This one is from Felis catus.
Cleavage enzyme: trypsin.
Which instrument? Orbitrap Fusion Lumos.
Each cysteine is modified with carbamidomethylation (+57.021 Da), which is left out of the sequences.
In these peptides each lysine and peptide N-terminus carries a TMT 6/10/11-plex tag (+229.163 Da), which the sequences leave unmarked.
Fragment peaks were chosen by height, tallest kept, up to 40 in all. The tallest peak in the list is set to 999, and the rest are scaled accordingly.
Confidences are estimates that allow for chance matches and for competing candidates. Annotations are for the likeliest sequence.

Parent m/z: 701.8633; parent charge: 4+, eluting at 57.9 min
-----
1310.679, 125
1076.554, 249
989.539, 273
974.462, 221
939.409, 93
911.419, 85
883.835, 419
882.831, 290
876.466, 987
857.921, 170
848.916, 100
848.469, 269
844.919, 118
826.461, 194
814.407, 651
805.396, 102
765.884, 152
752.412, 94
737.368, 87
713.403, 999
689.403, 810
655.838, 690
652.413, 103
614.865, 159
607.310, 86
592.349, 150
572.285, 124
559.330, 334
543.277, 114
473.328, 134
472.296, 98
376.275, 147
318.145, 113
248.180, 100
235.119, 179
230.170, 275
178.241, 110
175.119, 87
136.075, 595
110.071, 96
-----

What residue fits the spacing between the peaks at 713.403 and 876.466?
Gap 163.063: tyrosine (Y), residue mass 163.063.

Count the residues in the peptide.
21 residues.

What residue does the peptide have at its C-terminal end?
That is lysine (K).

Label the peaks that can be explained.
376.275 (y1 +K), 592.349 (y3 +SE), 689.403 (y4 +P), 826.461 (y5 +H), 1076.554 (y7 +SY), 607.310 (y8²⁺ +H), 1310.679 (y9 +P), 655.838 (y9²⁺), 737.368 (y10²⁺ +Y), 765.884 (y11²⁺ +G), 814.407 (y12²⁺ +P), 543.277 (y12³⁺), 857.921 (y13²⁺ +S), 572.285 (y13³⁺), 472.296 (b2 +IE), 559.330 (b3 +S), 713.403 (b5 +PG), 876.466 (b6 +Y), 805.396 (y12-H2O²⁺), 848.916 (y13-H2O²⁺), 848.469 (a6), 235.119 (int(PH)), 318.145 (int(PGY)), 110.071 (imm(H)), 136.075 (imm(Y)), 230.170 (whole tag)

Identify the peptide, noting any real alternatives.
IESPGYLTSPGYPHSYHPSEK
Confidence: very strong
Runners-up: nothing close

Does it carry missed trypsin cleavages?
Missed sites: 0.